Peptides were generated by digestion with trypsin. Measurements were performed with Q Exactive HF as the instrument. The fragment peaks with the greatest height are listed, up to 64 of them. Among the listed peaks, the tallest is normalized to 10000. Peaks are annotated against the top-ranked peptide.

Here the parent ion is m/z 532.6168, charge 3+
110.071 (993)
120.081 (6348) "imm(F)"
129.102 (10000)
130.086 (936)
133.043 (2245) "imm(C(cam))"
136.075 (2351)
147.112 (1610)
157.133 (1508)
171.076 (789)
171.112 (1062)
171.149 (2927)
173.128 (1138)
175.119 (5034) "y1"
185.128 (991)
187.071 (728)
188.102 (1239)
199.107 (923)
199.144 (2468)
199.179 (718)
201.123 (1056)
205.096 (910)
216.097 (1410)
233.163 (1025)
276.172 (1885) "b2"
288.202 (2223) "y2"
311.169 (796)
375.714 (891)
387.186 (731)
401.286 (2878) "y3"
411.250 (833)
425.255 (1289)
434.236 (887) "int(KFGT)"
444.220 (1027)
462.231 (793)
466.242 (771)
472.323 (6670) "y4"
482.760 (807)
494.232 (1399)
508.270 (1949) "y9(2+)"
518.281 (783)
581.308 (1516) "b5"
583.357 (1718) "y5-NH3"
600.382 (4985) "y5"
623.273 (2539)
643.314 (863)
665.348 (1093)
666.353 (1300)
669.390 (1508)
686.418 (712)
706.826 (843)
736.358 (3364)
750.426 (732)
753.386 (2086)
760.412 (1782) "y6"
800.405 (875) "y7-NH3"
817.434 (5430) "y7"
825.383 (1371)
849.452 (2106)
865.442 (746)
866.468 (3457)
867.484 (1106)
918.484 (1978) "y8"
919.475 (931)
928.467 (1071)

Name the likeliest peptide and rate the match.
1) FKFGTPTGC[Carbamidomethyl]QALIR - 99%